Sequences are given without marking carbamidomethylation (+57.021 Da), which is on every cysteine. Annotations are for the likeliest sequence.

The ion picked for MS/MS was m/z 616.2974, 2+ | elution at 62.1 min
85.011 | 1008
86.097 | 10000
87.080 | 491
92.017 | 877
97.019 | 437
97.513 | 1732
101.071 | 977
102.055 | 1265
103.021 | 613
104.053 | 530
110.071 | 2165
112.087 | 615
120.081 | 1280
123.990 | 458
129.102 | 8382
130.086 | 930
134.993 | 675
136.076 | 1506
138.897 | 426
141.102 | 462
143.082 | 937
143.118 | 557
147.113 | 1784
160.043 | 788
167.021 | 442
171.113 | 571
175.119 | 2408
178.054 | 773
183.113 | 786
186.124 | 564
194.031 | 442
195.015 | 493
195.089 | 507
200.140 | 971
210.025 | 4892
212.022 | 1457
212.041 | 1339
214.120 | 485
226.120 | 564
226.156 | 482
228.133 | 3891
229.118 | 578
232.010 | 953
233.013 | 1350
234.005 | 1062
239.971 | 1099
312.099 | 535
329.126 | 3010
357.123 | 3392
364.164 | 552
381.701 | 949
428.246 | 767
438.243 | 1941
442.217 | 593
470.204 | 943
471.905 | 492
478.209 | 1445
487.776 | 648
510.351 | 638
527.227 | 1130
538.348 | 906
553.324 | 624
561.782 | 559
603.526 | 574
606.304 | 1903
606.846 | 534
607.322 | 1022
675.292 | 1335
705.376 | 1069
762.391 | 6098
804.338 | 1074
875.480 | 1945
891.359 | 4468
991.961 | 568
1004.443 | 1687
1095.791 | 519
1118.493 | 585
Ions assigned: 147.113: y1 +K | 364.164: y3 +CG | 478.209: y4 +N | 606.304: y5 +K | 705.376: y6 +V | 762.391: y7 +G | 381.701: y7^2 | 875.480: y8 +I | 438.243: y8^2 | 487.776: y9^2 +V | 357.123: b3 +CN[Ammonia-loss]V | 470.204: b4 +I | 527.227: b5 +G | 129.102: y1-18 | 130.086: y1-17 | 186.124: y2-18 | 329.126: a3 | 86.097: Imm-L/I
Hits:
- CN[Ammonia-loss]VIGVKNCGK [90%]
Monoisotopic mass: 1230.5849 Da
Bond coverage: 8 of 10
Source protein: Mitochondrial Rho GTPase 1 (RHOT1, Q8IXI2)
Organism: Homo sapiens
Neutral mass: 1230.580 Da

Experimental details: Species listed for the study: Homo sapiens and Mus musculus. Digestion of the proteins employed trypsin. Run on Q Exactive.